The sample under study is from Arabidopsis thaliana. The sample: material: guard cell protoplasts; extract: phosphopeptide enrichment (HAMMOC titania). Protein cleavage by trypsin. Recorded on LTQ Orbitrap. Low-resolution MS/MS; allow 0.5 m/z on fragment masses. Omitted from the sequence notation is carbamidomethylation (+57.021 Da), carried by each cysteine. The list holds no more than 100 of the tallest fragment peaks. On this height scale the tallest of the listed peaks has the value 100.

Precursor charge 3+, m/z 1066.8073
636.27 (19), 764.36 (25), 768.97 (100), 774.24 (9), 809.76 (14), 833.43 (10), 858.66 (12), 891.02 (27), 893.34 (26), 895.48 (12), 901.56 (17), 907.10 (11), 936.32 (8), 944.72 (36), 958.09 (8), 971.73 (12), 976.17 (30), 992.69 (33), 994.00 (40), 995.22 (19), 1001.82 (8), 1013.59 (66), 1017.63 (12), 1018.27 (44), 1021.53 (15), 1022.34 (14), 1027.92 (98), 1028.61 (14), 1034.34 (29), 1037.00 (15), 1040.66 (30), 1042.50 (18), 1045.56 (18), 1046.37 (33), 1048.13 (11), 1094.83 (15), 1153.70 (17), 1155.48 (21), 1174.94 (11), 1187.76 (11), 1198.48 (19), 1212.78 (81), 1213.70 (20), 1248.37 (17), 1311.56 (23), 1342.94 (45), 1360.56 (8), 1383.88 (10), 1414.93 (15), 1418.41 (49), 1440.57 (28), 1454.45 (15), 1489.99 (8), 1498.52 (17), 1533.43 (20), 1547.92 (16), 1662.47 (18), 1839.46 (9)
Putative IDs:
1. SLANES(+79.97)PNPEEGIDEPQVGYEVQGFIDGK [0.90]
2. S(+79.97)LANESPNPEEGIDEPQVGYEVQGFIDGK [0.10]
Precursor error: -2.4 ppm | Bonds covered: 15 of 28 | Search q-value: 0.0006 | Order not shown by the fragments: S1-E5, S6-N8, P9-E10, G12-I13, P16-Q17, E21-V22, G24-I26, G28-K29
Peak assignments (first sequence): y6 = 636.27, y7 = 764.36, y14++ = 768.97, y15++ = 833.43, y16++ = 891.02, b8 = 893.34, b17-H3PO4++ = 895.48, b17++ = 944.72, y18++ = 976.17, y9 = 992.69, b18++ = 994.00, b19-H2O++ = 1013.59, b10-H3PO4 = 1021.53, prec-H3PO4+++ = 1034.34, y19++ = 1040.66, y21++ = 1153.70, y10 = 1155.48, y11 = 1212.78, y11 iso1 = 1213.70, b11 = 1248.37, y12 = 1311.56, y24++ = 1342.94, b13 = 1418.41, b26++ = 1440.57, b27++ = 1498.52, b14 = 1533.43, b15 = 1662.47